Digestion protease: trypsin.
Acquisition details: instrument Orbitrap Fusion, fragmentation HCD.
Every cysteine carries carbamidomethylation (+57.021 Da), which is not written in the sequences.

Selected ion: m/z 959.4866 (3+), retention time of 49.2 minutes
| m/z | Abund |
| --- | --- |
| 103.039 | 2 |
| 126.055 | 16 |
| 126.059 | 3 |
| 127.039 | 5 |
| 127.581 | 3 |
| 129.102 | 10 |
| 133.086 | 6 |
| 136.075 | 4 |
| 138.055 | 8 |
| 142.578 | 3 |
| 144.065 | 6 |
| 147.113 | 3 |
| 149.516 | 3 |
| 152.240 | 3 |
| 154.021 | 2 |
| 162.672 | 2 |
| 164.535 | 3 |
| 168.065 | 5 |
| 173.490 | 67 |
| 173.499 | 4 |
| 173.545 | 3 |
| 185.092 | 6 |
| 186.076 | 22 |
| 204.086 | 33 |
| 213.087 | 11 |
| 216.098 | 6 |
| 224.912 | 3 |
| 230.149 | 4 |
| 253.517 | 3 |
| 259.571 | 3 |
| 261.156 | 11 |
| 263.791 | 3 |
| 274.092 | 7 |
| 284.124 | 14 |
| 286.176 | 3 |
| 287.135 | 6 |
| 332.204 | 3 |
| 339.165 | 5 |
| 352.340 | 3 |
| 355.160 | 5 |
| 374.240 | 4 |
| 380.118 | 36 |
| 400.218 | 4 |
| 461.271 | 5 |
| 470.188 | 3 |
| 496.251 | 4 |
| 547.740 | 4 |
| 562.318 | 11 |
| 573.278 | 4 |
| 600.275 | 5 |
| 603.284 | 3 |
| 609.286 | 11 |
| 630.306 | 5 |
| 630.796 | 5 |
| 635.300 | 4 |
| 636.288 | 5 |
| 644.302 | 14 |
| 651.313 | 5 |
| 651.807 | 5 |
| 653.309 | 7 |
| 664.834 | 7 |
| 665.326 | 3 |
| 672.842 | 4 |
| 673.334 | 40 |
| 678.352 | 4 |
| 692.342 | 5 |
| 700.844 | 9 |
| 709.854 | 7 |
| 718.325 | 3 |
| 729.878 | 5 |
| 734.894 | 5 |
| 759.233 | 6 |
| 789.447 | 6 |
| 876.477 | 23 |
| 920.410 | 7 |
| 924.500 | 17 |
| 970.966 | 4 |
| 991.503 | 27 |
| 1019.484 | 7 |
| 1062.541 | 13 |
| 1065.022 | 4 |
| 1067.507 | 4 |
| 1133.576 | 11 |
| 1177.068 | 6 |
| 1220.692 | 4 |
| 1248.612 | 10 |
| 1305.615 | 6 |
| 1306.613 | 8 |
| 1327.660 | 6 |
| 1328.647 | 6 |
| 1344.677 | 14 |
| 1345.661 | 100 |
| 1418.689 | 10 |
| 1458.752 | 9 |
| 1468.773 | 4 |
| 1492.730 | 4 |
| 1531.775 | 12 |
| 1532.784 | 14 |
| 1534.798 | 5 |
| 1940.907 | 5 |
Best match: TKNGDSGM[Oxidation]LVNTALLPDAAN[Deamidated]SNITSIGGK, firm, 99%
Mods: oxidation on M8 and deamidation on N20; Molecular formula: C119H202N34O46S; Cleavages seen: 18 of 28
Peak assignments: y1 (147.11), y3 (261.16), y4 (374.24), y5 (461.27), y6 (562.32), y8 (789.45), y9 (876.48), y10 (991.50), y10++ (496.25), y11 (1062.54), y12 (1133.58), y13 (1248.61), y14 (1345.66), y14++ (673.33), y15 (1458.75), y15++ (729.88), b2 (230.15), b6 (603.28), b9 (920.41), b10 (1019.48), b13 (1305.62), b13++ (653.31), b14 (1418.69), b14++ (709.85), b15 (1531.78), y1-H2O (129.10), y14-H2O (1327.66), y14-NH3 (1328.65), b12-NH3++ (609.29), b13-H2O++ (644.30), b14-H2O++ (700.84), internal PD-CO (185.09), internal PD (213.09), internal NT (216.10), internal PDA (284.12), internal TAL (286.18), internal NTA (287.14), internal PDAA (355.16), internal NTAL (400.22), internal PDAAN[Deamidated] (470.19), b13 M+1 (1306.61), b15 M+1 (1532.78)